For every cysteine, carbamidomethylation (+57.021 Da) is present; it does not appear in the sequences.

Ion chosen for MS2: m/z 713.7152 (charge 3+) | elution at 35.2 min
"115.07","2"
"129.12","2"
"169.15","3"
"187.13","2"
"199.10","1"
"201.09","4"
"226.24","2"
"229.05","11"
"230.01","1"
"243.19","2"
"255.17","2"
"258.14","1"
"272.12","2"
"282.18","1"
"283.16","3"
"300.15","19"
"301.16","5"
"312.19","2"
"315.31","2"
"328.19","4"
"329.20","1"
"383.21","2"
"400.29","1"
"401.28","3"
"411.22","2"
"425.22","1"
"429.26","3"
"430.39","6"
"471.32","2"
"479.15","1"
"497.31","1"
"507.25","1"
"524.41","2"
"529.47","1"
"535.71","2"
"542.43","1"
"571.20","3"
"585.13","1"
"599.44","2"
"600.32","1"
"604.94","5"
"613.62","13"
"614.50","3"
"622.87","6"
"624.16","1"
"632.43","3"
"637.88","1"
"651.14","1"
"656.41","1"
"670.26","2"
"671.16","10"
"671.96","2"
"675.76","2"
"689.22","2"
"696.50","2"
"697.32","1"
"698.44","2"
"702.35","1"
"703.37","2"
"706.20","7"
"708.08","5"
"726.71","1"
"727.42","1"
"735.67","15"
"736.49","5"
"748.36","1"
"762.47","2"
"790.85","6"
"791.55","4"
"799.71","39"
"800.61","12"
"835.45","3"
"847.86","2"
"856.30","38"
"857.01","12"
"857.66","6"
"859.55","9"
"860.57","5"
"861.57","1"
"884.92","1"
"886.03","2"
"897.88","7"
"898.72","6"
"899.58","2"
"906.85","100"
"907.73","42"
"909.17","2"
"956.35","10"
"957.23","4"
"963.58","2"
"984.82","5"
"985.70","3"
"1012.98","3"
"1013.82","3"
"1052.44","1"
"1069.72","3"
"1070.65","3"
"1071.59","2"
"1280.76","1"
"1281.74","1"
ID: GGGGVTLQEDRPLPYQAKPR
How sure: very strong, 99%
Other possibilities: none found
Mods: none
Monoisotopic mass: 2138.1232 Da
Error: +0.2 ppm
Cleavages seen: 11 of 19
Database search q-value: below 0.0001
Observed mass: 2138.124 Da
Fragment ions: 471.32 -> y4 | 859.55 -> y7 | 430.39 -> y7++ | 1069.72 -> y9 | 613.62 -> y10++ | 671.16 -> y11++ | 735.67 -> y12++ | 799.71 -> y13++ | 856.30 -> y14++ | 906.85 -> y15++ | 956.35 -> y16++ | 984.82 -> y17++ | 229.05 -> b4 | 328.19 -> b5 | 429.26 -> b6 | 1070.65 -> b11 | 411.22 -> b6-H2O | 524.41 -> b7-H2O | 401.28 -> a6 | 300.15 -> y5++ or a5 | 860.57 -> y7 iso1 | 1071.59 -> b11 iso1

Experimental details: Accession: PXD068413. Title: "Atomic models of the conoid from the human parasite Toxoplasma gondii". Sample origin: Toxoplasma gondii. For digestion, trypsin was used. The spectra were recorded on Orbitrap Eclipse. Fragments were measured at unit resolution, so match them within 0.5 m/z.